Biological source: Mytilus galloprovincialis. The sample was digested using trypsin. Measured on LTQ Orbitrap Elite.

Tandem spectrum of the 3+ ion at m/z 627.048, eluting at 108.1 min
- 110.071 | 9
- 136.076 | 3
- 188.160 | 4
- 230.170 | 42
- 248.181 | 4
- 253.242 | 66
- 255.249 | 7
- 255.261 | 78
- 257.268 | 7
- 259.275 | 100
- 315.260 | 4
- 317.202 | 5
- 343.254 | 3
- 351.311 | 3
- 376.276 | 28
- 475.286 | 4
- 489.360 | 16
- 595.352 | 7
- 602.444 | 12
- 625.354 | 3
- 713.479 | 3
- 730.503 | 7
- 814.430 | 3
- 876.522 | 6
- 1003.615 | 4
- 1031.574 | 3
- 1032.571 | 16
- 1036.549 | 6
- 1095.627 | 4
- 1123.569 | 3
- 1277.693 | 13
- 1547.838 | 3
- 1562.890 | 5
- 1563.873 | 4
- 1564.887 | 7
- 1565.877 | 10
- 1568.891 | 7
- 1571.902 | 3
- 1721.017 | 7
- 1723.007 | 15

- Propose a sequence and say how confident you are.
  [TMT6plex]-SK[TMT6plex]SDC[Carbamidomethyl]LQLLK[TMT6plex] (confidence 0.99)

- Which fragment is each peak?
  376.276 y1 | 489.360 y2 | 602.444 y3 | 730.503 y4 | 1003.615 y6 | 317.202 b1 | 876.522 b4 | 1036.549 b5 | 1277.693 b7 | 713.479 y4-NH3 | 230.170 cleaved tag